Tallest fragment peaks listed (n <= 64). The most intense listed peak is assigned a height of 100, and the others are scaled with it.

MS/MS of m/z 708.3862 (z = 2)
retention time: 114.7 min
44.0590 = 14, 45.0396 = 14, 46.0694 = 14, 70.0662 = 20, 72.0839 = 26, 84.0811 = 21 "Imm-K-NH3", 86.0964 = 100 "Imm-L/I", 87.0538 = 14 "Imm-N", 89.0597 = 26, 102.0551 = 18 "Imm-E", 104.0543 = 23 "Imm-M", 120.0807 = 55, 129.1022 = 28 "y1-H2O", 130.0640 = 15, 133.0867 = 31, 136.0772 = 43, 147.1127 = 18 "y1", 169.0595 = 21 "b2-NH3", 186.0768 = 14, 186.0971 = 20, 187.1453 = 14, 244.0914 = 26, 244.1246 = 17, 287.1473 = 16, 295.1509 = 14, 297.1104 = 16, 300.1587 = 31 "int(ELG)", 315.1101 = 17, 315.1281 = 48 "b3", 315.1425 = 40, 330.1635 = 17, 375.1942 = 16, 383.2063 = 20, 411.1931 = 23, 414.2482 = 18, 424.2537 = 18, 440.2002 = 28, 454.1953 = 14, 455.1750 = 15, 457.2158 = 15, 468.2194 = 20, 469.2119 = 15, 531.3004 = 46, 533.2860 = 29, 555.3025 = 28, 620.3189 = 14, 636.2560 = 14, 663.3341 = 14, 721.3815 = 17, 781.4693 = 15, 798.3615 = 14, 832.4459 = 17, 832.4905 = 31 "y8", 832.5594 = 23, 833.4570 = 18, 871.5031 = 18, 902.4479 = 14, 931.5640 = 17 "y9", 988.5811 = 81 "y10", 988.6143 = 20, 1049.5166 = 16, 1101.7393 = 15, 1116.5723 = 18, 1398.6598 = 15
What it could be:
1. ANELGVGVTIAIMK | 90%
Modified residues: none
Chemical formula: C62H110N16O19S
Error: -19.4 ppm
Share of listed intensity explained: 30%
Bond coverage: 5 of 13
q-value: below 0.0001
Protein match: ATP:cob(I)alamin adenosyltransferase (Lreu_1736, A5VMA1)
Measured neutral mass: 1414.758 Da

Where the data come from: Experimental condition: organism: Lactobacillus reuteri; strain: ATCC 23272; material: cell pellet; time: 60 h growth; medium: MRS broth, anaerobic. Protease for the digest: trypsin. The instrument was TripleTOF 5600.